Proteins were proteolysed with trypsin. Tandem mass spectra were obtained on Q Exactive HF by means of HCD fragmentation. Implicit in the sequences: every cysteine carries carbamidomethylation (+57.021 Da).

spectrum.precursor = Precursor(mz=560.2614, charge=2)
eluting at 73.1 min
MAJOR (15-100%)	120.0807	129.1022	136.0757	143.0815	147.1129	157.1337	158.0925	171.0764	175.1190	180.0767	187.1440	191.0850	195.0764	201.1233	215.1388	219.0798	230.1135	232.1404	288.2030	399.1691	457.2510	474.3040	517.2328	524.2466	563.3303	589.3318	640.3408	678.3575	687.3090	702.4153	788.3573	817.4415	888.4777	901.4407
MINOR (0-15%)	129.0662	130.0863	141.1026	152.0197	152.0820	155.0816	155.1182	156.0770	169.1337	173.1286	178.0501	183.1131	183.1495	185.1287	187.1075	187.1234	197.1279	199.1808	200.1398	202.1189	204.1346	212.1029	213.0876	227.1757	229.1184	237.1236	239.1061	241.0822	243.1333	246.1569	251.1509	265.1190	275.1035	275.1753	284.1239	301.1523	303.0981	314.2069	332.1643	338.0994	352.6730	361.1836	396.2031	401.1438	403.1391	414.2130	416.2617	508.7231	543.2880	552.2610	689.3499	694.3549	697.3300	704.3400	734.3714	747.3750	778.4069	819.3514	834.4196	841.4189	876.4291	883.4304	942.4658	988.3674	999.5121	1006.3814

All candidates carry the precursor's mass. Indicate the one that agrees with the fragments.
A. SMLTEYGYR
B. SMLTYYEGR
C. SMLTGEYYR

B, namely SMLTYYEGR.

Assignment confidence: 99%
Explained peaks:
m/z 175.1190: y(1)
m/z 232.1404: y(2)
m/z 361.1836: y(3)
m/z 524.2466: y(4)
m/z 687.3090: y(5)
m/z 788.3573: y(6)
m/z 901.4407: y(7)
m/z 219.0798: b(2)
m/z 332.1643: b(3)
m/z 158.0925: y(1)-NH3
m/z 883.4304: y(7)-H2O
m/z 191.0850: a(2)
m/z 136.0757: immonium Y